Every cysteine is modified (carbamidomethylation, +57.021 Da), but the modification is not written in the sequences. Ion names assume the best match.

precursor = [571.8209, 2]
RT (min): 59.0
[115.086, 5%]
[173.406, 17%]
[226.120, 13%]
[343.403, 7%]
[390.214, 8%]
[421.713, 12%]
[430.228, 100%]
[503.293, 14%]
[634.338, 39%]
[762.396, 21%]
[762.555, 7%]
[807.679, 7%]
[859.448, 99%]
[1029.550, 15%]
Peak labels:
- 390.214: y3
- 503.293: y4
- 634.338: y5
- 762.396: y6
- 859.448: y7
- 430.228: y7^2
- 1029.550: y9
- 421.713: y7-NH3^2
- 226.120: int. PQ
Top hit: LGLPQMIQSR, 0.99
Mods: none | Precursor mass error: -0.5 ppm | Share of listed intensity explained: 88%

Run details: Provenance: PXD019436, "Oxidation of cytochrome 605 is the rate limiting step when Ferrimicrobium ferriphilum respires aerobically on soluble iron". Species: Ferrimicrobium acidiphilum DSM 19497. Sample details: strain: DSM 19497; material: cells. Proteins were subjected to digestion with trypsin. Instrument: Orbitrap Fusion (fragmentation by HCD).